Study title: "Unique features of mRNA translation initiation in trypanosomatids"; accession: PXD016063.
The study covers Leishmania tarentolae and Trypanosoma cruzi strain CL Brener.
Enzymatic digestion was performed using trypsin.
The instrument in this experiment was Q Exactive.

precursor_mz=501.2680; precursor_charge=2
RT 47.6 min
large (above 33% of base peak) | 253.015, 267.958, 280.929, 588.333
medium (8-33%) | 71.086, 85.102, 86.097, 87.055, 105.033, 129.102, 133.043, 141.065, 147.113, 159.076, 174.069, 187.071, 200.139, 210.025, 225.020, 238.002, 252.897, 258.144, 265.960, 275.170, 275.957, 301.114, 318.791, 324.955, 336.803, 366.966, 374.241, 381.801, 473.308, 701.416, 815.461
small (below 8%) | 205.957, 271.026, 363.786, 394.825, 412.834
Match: GENIDVVQK
Assignment confidence: very high
Other candidates: none in contention
Mods: none
Share of listed intensity explained: 30%
Bond coverage: 7 of 8
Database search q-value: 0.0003
Measured neutral mass: 1000.521 Da
Peak annotations:
* 86.097 = imm. L/I
* 87.055 = imm. N
* 129.102 = y1-H2O
* 147.113 = y1
* 159.076 = a2
* 187.071 = b2
* 258.144 = y2-NH3
* 275.170 = y2
* 301.114 = b3
* 374.241 = y3
* 473.308 = y4
* 588.333 = y5
* 701.416 = y6
* 815.461 = y7